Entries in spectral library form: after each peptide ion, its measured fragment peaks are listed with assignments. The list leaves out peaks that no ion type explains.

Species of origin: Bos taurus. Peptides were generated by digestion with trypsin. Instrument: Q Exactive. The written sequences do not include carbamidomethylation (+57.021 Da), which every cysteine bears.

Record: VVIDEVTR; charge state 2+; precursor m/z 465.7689
102.056 | 650 [immonium E]
112.088 | 218 [immonium R-NH3]
158.093 | 755 [y1-NH3]
171.150 | 6683 [a2]
175.120 | 2519 [y1]
199.145 | 2757 [b2]
358.162 | 222 [internal IDE]
375.236 | 779 [y3]
504.279 | 2045 [y4]
619.307 | 3982 [y5]
732.391 | 9999 [y6]
831.459 | 1120 [y7]
Confidence: very high, 99%

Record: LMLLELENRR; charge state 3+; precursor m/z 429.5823
102.056 | 371 [immonium E]
104.054 | 1772 [immonium M]
112.088 | 613 [immonium R-NH3]
175.120 | 3285 [y1]
217.138 | 9999 [a2]
223.136 | 440 [y3^2]
245.133 | 4205 [b2]
344.200 | 2008 [y5^2]
356.219 | 483 [internal LLE]
408.722 | 1491 [y6^2]
445.264 | 553 [y3]
456.750 | 396 [y7-NH3^2]
465.264 | 4725 [y7^2]
521.806 | 9156 [y8^2]
557.281 | 691 [y4-NH3]
587.326 | 5154 [y9^2]
670.366 | 1139 [y5-NH3]
799.409 | 1627 [y6-NH3]
816.434 | 448 [y6]
912.492 | 576 [y7-NH3]
Confidence: very high, 99%